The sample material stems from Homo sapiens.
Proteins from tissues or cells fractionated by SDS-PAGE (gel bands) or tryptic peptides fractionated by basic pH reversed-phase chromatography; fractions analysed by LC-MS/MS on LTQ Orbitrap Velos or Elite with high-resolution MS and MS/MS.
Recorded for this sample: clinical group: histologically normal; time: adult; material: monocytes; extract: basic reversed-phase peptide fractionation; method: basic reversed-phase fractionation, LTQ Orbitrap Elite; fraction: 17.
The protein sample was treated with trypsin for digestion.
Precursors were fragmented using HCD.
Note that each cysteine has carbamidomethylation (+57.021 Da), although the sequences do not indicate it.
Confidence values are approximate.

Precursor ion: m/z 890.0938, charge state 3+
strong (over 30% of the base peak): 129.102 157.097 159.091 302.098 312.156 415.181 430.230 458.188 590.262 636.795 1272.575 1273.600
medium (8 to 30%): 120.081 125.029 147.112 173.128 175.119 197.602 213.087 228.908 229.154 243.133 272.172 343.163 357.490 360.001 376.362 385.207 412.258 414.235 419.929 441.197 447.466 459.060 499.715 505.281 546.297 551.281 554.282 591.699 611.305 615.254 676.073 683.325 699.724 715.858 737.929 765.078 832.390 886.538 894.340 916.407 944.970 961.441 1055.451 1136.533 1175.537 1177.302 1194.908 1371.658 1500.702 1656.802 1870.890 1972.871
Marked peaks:
y1 +K	147.112
y4 +PDA	430.230
y5 +C	590.262
y7 +LE	832.390
y8 +E	961.441
y10 +DV	1175.537
y11 +P	1272.575
y11(2+)	636.795
y12 +V	1371.658
y13 +E	1500.702
y15 +GV	1656.802
b1 +(+43.01)-L	157.097
b3 +EG	343.163
b4 +D	458.188
a1	129.102
internal-EGD	302.098
internal-VPD	312.156
internal-VGVE	385.207
internal-EGDL	415.181
internal-EVPD	441.197
internal-PDVEL	554.282
internal-PDVELE	683.325
Possible identities:
  (+43.01)-LEGDLTGPSVGVEVPDVELECPDAK (confident)
Chemical formula: C113H182N28O44S; Monoisotopic mass: 2667.2585 Da; Matched intensity: 53%; Cleavages seen: 13 of 24; Protein match: Neuroblast differentiation-associated protein AHNAK (AHNAK, Q09666); Residues the ladder does not order: E2-G3, L5-V10, G11-V12, D16-V17, L19-E20, P22-A24